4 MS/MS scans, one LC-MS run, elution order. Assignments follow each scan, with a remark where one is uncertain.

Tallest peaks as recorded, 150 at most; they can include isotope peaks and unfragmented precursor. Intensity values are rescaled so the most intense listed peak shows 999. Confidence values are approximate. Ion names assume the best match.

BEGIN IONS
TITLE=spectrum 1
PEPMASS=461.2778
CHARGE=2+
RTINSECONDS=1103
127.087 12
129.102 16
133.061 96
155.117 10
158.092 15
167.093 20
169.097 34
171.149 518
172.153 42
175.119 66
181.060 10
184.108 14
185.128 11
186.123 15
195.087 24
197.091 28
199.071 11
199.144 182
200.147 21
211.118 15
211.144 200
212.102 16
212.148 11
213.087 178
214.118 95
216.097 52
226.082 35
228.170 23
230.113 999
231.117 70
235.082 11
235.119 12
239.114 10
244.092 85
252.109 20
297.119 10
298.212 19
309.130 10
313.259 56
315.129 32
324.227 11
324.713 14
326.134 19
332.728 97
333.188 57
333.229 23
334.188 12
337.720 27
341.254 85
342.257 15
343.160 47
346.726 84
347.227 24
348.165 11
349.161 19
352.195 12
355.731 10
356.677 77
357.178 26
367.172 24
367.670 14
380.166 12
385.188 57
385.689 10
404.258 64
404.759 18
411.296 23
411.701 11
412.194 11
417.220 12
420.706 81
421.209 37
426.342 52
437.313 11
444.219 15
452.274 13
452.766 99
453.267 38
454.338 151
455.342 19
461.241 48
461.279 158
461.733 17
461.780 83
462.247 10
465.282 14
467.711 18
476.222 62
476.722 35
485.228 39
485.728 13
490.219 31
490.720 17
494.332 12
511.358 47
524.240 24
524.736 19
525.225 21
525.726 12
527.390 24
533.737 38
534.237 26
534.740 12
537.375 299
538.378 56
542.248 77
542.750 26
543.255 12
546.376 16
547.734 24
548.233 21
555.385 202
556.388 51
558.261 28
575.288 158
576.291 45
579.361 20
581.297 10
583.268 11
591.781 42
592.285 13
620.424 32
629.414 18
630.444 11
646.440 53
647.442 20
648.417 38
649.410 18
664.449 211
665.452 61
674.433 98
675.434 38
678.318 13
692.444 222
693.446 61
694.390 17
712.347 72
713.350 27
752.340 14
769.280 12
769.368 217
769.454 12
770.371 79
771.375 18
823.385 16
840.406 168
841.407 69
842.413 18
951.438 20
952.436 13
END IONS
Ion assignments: none
Shortlist: not identified

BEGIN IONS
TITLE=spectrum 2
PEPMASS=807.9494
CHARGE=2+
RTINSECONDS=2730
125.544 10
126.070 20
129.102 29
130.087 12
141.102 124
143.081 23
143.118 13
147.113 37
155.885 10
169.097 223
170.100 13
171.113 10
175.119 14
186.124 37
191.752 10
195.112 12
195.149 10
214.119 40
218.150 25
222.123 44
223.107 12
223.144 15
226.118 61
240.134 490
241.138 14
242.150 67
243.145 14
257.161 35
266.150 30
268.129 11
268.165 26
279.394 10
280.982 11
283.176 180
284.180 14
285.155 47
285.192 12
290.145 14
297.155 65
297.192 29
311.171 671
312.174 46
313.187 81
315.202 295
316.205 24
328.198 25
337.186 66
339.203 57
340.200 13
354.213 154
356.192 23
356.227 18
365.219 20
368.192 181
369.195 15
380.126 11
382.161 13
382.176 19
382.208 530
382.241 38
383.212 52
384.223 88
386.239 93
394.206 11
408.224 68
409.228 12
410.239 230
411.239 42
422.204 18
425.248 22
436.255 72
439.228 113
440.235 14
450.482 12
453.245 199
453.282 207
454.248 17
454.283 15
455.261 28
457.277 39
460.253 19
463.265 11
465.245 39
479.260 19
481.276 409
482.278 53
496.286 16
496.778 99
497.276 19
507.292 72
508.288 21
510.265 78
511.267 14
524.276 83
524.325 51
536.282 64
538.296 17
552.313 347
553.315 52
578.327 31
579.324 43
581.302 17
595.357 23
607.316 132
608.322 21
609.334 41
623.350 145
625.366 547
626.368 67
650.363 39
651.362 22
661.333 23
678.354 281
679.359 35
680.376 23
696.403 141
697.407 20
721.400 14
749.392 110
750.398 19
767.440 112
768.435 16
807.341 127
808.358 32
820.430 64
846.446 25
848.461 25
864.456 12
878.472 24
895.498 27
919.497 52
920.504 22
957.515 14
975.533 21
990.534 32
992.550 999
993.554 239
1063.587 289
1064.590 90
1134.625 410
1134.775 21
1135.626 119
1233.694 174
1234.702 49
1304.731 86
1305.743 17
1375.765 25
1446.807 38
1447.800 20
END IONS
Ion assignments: none
Shortlist: not identified

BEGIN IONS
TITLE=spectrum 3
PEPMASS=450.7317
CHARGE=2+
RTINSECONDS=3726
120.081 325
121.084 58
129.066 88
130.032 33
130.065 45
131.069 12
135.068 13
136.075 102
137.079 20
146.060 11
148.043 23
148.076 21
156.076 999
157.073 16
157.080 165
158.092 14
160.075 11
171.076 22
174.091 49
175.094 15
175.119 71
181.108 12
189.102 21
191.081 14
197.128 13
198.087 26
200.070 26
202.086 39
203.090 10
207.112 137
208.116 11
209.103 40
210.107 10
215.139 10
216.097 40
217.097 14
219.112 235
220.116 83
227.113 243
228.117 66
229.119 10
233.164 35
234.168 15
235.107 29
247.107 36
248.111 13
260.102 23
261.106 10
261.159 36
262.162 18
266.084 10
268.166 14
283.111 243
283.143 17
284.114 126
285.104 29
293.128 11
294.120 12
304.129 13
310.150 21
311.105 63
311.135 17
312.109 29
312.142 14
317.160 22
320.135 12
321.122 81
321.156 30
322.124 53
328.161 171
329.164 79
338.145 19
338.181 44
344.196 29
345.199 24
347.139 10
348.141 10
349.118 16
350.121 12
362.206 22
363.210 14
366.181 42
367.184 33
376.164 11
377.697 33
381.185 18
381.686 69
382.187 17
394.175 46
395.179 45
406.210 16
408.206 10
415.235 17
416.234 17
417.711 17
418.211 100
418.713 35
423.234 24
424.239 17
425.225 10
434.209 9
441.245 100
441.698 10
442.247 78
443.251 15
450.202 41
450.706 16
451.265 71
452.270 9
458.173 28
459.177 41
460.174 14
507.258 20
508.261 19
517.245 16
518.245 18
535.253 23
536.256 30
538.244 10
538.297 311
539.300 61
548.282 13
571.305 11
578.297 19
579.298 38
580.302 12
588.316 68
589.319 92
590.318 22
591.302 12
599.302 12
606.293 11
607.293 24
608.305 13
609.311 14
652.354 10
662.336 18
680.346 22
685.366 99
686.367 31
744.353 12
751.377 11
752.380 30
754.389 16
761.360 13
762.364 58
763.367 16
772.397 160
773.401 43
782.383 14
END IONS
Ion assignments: y1 at 175.119; y2 at 338.181; y4 at 538.297; y5 at 685.366; y6 at 772.397; b2 at 129.066; b3 at 216.097; y1-NH3 at 158.092; y2-NH3 at 321.156; y6-H2O at 754.389; y6-H2O++ at 377.697; b3-H2O at 198.087; imm F at 120.081; imm Y at 136.075; imm F isotope at 121.084; imm Y isotope at 137.079; y4 isotope at 539.300; y5 isotope at 686.367; y6 isotope at 773.401
Shortlist:
1. GASFSLYR (likely, 70%)

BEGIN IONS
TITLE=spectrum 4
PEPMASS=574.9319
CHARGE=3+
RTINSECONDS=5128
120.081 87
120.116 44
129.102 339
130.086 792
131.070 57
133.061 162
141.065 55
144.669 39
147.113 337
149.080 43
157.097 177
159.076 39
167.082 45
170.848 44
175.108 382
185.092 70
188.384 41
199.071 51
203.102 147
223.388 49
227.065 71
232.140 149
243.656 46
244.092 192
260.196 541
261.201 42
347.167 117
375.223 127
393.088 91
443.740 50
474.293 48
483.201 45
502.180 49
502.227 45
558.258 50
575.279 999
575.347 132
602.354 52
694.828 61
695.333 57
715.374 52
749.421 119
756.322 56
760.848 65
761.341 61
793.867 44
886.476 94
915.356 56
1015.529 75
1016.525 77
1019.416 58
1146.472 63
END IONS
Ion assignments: y1 at 147.113; y2 at 260.196; y3 at 375.223; y4 at 474.293; y5 at 602.354; y6 at 749.421; y7 at 886.476; y7++ at 443.740; y8 at 1015.529; y12++ at 760.848; b2 at 203.102; y1-H2O at 129.102; y1-NH3 at 130.086; y11-NH3++ at 694.828; b2-H2O at 185.092; a2 at 175.108; DQ internal at 244.092; DQC(mmts) internal at 393.088; imm F at 120.081; y2 isotope at 261.201; y11-NH3++ isotope at 695.333; y8 isotope at 1016.525
Shortlist:
1. TTDQC(mmts)LEHFQVDLK (near certain, 99%)
Calculated monoisotopic mass: 1721.7753 Da | Share of listed intensity explained: 57% | Cleavages seen: 9 of 13 | Source protein: P-type Ca(2+) transporter (AXG93_2139s1060, A0A176WLQ4)

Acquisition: Species of origin: Marchantia polymorpha. The protease used was trypsin. For these measurements the instrument was Orbitrap Exploris 480 and fragmentation was done by HCD.